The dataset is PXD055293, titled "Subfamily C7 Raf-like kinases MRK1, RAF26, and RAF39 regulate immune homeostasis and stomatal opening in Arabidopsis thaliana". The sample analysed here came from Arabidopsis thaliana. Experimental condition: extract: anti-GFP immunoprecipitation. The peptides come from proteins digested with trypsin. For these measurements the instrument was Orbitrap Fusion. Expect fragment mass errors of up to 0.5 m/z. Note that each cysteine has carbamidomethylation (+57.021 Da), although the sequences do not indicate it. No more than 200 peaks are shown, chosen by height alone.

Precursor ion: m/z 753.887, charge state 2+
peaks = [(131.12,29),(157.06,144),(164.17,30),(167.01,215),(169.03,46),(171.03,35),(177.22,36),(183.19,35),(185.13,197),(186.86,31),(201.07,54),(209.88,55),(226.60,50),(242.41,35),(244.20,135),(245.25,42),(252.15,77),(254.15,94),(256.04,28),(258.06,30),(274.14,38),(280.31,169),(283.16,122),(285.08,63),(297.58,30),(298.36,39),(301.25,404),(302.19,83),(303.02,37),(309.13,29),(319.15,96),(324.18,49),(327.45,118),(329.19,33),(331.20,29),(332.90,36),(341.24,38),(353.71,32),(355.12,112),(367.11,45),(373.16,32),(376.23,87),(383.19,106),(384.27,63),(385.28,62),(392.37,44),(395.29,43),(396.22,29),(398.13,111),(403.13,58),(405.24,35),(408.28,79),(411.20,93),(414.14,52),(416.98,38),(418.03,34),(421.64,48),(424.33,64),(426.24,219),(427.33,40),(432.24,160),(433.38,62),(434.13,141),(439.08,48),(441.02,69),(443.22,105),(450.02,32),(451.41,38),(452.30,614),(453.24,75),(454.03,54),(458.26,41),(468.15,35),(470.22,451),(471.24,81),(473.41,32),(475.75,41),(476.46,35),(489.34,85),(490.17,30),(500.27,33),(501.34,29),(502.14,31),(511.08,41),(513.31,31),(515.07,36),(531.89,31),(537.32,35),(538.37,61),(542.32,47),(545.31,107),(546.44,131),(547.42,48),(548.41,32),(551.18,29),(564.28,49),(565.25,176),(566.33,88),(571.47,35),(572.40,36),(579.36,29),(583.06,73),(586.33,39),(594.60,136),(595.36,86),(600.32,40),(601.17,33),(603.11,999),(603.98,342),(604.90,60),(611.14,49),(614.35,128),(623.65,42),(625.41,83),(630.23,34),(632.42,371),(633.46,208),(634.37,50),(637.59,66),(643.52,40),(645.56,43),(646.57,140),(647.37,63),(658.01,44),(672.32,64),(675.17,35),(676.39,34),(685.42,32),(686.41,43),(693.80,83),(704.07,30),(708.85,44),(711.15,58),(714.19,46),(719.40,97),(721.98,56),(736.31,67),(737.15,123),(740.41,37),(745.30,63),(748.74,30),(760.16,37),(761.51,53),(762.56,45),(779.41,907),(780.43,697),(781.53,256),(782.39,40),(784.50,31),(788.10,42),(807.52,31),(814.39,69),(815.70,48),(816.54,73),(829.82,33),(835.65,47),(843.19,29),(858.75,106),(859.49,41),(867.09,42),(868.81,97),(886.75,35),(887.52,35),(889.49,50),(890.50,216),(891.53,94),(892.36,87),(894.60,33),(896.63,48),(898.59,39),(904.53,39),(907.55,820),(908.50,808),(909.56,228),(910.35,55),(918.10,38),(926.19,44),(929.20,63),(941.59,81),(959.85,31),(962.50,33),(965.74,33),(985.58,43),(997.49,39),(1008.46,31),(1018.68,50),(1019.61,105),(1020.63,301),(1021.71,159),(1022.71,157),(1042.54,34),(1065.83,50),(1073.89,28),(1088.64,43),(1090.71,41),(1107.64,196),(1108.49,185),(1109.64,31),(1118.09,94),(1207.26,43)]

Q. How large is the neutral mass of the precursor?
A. It comes to 1505.759 Da, via (m/z − 1.00728) × 2.

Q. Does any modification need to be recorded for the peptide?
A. None to report.

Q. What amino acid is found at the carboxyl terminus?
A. Lysine (K)

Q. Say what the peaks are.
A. y(2) = 244.20 | y(3)-H2O = 283.16 | y(3) = 301.25 | b(4)-NH3 = 383.19 | y(4) = 432.24 | y(4) isotope = 433.38 | b(5)-NH3 = 470.22 | b(5)-NH3 isotope = 471.24 | y(5) = 545.31 | a(6) = 572.40 | b(6) = 600.32 | y(11)++ = 603.11 | y(6)-H2O = 614.35 | y(6) = 632.42 | y(12)++ = 646.57 | y(7) = 779.41 | y(8)-H2O = 889.49 | y(8)-NH3 = 890.50 | y(8)-NH3 isotope = 891.53 | y(8) = 907.55 | b(9) = 962.50 | y(9) = 1020.63 | y(9) isotope = 1021.71 | y(10) = 1107.64

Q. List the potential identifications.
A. {"QSSPSLQFSLMGPK": "very high, 99%"}

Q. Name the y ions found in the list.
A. y2, y3, y4, y5, y6, y7, y8, y9, y10, y11 and y12.

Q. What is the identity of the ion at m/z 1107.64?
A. At m/z 1107.64 the ion is y(10), which denotes the last 10 residues (SLQFSLMGPK), charge 1+.